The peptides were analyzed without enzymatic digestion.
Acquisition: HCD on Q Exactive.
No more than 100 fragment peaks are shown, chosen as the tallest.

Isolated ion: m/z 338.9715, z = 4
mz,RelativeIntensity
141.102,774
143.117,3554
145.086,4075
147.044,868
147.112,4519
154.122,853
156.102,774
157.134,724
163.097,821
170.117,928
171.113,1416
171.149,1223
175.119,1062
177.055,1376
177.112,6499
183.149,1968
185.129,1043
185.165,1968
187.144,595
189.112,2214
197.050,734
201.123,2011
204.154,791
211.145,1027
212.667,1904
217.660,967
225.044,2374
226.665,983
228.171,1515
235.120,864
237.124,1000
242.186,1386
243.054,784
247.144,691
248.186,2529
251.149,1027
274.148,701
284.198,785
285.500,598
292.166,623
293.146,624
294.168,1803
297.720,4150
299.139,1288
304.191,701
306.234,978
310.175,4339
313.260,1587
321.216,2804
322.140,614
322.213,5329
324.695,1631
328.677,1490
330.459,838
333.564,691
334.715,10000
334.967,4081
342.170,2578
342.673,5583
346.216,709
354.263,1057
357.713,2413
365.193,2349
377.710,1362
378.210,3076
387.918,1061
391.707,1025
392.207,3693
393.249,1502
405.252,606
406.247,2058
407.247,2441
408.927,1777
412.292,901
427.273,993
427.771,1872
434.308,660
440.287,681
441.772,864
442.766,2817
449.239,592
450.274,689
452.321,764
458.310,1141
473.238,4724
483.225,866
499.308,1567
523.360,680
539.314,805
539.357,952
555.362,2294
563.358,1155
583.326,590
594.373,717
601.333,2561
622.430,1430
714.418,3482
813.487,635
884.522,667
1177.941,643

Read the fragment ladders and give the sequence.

For precursor m/z 338.9715 and charge 4+: neutral mass 1351.857 Da.

From the C-terminus, the y series, with water plus one proton (19.018) as its origin:
y1 147.112: +128.094 = K
y2 310.175: +163.063 = Y
y3 473.238: +163.063 = Y
y4 601.333: +128.095 = K
y5 714.418: +113.085 = L/I
y6 813.487: +99.069 = V
y7 884.522: +71.035 = A
Remaining mass between the last y ion and MH+: 468.34 = residues not identified by this step

Combined: <gap 468.34>AVLKYYK. These steps give only the mass of each gap. Leu and Ile weigh the same, so both are written L.

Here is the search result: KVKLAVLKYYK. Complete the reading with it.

468.34 Da is KVKL, whose residues add up to 468.342.
Calculated mass 1351.859 Da; observed 1351.857 Da.

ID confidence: very high
Interpreted peaks: y1 at 147.112, y2 at 310.175, y3 at 473.238, y3^2 at 237.124, y4 at 601.333, y5 at 714.418, y5^2 at 357.713, y6 at 813.487, y6^2 at 407.247, y7 at 884.522, y7^2 at 442.766, y8^2 at 499.308, y9^2 at 563.358, y10^3 at 408.927, b2 at 228.171, y2-H2O at 292.166, y2-NH3 at 293.146, y4-H2O at 583.326, b2-NH3 at 211.145, b4-NH3 at 452.321, b4-NH3^2 at 226.665, b5-NH3 at 523.360, b6-NH3 at 622.430, prec-NH3^4 at 334.715, int LAV at 284.198, int LKY at 405.252, int VKLA at 412.292, prec-NH3^4 isotope at 334.967